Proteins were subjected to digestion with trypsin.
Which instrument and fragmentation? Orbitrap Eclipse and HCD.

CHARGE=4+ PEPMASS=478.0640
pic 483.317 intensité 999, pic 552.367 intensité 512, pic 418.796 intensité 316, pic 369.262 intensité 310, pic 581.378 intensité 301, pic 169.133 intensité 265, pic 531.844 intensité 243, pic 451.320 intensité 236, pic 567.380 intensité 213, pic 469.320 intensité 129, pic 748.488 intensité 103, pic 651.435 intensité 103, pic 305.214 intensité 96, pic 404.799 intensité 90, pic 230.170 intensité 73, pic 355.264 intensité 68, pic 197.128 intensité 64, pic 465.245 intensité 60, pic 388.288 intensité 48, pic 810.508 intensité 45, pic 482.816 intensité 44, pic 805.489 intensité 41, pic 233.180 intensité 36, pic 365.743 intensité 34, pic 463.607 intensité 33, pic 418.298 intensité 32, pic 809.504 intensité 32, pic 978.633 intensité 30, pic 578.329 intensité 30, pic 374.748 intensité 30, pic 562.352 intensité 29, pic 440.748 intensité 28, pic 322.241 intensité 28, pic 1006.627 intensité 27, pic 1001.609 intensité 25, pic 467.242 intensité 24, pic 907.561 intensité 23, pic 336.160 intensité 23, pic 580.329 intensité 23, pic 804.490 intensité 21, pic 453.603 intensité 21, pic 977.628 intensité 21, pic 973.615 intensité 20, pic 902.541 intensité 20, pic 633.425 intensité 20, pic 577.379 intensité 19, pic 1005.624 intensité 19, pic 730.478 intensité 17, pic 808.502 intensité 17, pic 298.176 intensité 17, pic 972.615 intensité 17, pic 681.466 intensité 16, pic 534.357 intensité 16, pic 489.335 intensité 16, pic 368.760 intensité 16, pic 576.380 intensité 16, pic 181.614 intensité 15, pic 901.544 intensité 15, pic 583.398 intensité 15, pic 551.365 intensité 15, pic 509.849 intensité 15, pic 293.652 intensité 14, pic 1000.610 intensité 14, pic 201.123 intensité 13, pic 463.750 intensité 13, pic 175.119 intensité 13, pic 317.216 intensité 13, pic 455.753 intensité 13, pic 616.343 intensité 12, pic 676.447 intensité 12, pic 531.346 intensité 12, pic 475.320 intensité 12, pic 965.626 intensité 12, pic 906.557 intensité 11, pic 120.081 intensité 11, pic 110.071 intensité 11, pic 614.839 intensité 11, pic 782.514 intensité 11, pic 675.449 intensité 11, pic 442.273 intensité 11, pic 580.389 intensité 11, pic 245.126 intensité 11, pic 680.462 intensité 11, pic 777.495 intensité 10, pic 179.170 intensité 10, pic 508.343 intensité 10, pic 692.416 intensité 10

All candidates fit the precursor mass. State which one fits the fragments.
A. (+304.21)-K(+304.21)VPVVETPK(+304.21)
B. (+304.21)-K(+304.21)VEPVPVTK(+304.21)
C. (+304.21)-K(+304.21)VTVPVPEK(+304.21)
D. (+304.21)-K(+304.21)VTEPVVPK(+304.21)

It's B: (+304.21)-K(+304.21)VEPVPVTK(+304.21). Matches (b and y ions) = 3 for A, 11 for B, 6 for C and 5 for D.

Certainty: very strong
Peak assignments: y1 451.32 | y2 552.37 | y3 651.44 | y4 748.49 | y4²⁺ 374.75 | b1²⁺ 369.26 | b2²⁺ 418.80 | b3 965.63 | b3²⁺ 483.32 | b4²⁺ 531.84 | b5²⁺ 581.38 | y2-H2O 534.36 | y3-H2O 633.43 | y3-H2O²⁺ 317.22 | y4-H2O 730.48 | y4-H2O²⁺ 365.74 | internal-PV-CO 169.13 | internal-PV 197.13 | internal-VT 201.12 | internal-PVT 298.18 | tag ion 305.21